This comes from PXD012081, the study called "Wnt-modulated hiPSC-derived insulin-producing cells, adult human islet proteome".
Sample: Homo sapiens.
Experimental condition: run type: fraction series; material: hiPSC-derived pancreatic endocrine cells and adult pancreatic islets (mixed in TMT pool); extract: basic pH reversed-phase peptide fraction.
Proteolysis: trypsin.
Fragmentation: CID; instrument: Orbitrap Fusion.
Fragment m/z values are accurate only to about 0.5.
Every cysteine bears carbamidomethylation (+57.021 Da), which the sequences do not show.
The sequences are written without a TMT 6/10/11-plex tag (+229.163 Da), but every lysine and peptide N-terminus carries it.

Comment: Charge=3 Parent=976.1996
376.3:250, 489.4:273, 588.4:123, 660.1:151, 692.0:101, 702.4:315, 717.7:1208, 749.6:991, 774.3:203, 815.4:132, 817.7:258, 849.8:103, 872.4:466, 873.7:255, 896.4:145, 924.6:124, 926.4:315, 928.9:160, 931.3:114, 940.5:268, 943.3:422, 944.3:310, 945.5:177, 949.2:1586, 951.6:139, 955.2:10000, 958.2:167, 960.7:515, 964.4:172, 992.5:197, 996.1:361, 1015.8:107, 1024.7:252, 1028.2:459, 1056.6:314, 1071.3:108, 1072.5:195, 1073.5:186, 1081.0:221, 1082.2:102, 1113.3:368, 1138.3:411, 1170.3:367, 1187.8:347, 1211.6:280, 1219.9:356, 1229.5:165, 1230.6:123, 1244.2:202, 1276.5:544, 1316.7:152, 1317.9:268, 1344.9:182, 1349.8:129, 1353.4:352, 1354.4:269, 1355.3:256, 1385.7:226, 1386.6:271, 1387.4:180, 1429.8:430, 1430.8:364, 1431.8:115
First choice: M[Oxidation]EFENKEDLSGTQAGLNVIK
How sure: 99%
Modified residues: oxidation on M1 | Formula: C119[13C]12H215N28[15N]3O41S | Theoretical neutral mass: 2925.5726 Da | Error: +1.5 ppm | Share of listed intensity explained: 14% | Cleavages seen: 8 of 19 | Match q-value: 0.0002 | Taxon: Homo sapiens | Order taken from the database: M1-D8, S10-A14
Ion assignments: 376.3 = y1 +K; 489.4 = y2 +I; 702.4 = y4 +NV; 872.4 = y6 +GL; 1316.7 = y11; 1429.8 = y12 +L; 749.6 = b8²⁺; 1056.6 = b15²⁺; 1170.3 = b17²⁺ +LN; 1430.8 = y12 iso1